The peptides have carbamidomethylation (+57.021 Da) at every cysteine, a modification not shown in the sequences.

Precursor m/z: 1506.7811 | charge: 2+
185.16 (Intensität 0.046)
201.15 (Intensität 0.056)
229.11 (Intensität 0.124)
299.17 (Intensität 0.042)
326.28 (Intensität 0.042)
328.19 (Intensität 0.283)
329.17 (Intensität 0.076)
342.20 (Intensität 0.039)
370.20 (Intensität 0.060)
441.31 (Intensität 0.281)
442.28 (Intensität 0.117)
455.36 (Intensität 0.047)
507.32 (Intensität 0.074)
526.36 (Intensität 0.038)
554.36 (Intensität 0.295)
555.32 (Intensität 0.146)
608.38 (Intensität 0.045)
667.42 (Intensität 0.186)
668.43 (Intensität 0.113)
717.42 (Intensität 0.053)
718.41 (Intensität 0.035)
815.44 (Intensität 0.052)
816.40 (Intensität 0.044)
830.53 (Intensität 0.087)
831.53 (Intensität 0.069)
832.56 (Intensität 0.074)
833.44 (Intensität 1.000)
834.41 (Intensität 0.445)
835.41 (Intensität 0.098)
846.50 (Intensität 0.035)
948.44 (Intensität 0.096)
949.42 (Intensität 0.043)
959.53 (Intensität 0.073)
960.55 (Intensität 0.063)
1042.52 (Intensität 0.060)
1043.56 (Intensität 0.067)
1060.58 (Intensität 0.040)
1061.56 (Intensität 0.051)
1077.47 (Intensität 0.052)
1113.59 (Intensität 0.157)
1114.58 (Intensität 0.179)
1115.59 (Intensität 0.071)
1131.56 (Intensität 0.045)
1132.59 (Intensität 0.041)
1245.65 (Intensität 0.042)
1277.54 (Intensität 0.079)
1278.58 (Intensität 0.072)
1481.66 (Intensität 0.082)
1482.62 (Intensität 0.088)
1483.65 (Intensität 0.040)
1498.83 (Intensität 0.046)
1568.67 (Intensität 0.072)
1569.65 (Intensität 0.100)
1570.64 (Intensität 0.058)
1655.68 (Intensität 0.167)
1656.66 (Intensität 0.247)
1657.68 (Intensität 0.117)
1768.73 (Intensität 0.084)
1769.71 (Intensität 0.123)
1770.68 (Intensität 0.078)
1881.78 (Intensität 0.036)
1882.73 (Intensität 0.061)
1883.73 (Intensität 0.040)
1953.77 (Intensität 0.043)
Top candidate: DLVILLYETALLSSGFSLEDPQTHANR(+10) 0.99
Formula: C128[13C]6H212N30[15N]4O44; Calculated mass: 3011.5479 Da; Mass error: -0.1 ppm; Intensity explained: 72%; From protein: Heat shock protein HSP 90-alpha (HSP90AA1, P07900); Organism: Homo sapiens; Observed mass: 3011.548 Da; Stretches of unproven order: D1-L2, G15-F16, S17-L18, P21-Q22
Assigned peaks: y_1 at 185.16, a_2 at 201.15, b_2 at 229.11, y_2 at 299.17, b_3 at 328.19, y_3 at 370.20, b_4 at 441.31, b_4 13C at 442.28, y_4 at 507.32, a_5 at 526.36, b_5 at 554.36, b_5 13C at 555.32, y_5 at 608.38, b_6 at 667.42, y_7-H2O at 815.44, b_7 at 830.53, y_7 at 833.44, y_7 13C at 834.41, y_8 at 948.44, y_8 13C at 949.42, b_8 at 959.53, b_9-H2O at 1042.52, b_9-NH3 at 1043.56, b_9 at 1060.58, y_9 at 1077.47, b_10-H2O at 1113.59, b_10-NH3 at 1114.58, b_10-NH3 13C at 1115.59, b_10 at 1131.56, y_11 at 1277.54, y_11 13C at 1278.58, y_13 at 1481.66, y_13 13C at 1482.62, y_14 at 1568.67, y_15 at 1655.68, y_16 at 1768.73, y_17 at 1881.78

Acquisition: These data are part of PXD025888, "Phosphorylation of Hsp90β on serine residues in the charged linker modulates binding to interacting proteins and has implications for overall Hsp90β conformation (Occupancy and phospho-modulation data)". The biological source of the sample is Homo sapiens. Mass spectrometer used: Orbitrap Fusion. Fragments were measured at unit resolution, so match them within 0.5 m/z.